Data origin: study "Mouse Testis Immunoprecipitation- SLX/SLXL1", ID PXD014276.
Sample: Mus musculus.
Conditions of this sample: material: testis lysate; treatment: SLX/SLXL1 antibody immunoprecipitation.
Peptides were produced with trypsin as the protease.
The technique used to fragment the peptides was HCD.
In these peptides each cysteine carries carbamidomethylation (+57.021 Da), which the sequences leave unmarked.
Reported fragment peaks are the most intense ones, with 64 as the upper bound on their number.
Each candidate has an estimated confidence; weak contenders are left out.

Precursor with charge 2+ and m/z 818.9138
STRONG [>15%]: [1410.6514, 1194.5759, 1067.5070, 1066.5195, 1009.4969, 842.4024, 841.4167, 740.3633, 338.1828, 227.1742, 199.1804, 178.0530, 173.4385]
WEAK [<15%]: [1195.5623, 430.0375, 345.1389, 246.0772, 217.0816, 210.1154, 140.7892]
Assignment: LLSEQGPATSVTDYR (near certain, 99%)
Calculated mass: 1635.8104 Da; Cleavages seen: 6 of 14; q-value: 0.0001; Protein: Dynein axonemal heavy chain 8 (Dnah8, Q91XQ0); Position in protein: 75-89; Species: Mus musculus; Residues the ladder does not order: S3-E4, P7-T9, S10-D13, Y14-R15
Peaks accounted for: 1066.5195 y10, 338.1828 y2, 1009.4969 y9, 199.1804 a2, 740.3633 y6, 227.1742 b2, 1410.6514 y13, 1194.5759 y11, 345.1389 internal SEQ, 217.0816 internal SE